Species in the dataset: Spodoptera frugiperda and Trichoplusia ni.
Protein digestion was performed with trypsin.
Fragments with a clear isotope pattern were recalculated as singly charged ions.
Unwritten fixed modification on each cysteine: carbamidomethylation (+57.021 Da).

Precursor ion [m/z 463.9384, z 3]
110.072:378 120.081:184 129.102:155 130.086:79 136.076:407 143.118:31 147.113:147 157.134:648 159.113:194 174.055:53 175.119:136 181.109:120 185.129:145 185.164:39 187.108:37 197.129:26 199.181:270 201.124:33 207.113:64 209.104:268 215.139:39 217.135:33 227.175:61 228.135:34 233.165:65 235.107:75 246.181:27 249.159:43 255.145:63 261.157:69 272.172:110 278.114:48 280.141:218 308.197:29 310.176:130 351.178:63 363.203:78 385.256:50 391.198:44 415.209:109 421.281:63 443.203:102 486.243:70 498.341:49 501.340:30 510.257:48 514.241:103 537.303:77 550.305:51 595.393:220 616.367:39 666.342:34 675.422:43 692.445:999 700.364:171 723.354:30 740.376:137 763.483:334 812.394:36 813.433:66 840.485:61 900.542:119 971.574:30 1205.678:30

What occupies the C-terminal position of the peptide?
R, arginine.

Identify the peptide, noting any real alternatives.
ALYAAHAPPLLPR
Chance of being right: 0.99

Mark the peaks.
Imm-H 110.072
Imm-Y 136.076
a2 157.134
y1 175.119
internal AH-CO 181.109
b2 185.129
internal LL-CO 199.181
internal YA-CO 207.113
internal AH 209.104
internal LL 227.175
internal YA 235.107
y2-NH3 255.145
y2 272.172
internal AAH 280.141
internal PPL 308.197
internal AAHA 351.178
y3 385.256
internal PPLL 421.281
internal YAAH 443.203
y4 498.341
y5 595.393
y6-NH3 675.422
y6 692.445
y7 763.483
y8 900.542
y9 971.574
y11 1205.678

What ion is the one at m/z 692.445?
Peak at m/z 692.445, assigned y6: the last 6 residues (PPLLPR), charge 1+.

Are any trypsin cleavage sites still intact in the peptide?
None were missed.

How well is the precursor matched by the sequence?
Using the theoretical m/z of 463.9382, one obtains an error of +0.4 ppm.

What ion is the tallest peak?
m/z 692.445 is identified as y6, representing the last 6 residues (PPLLPR), charge 1+.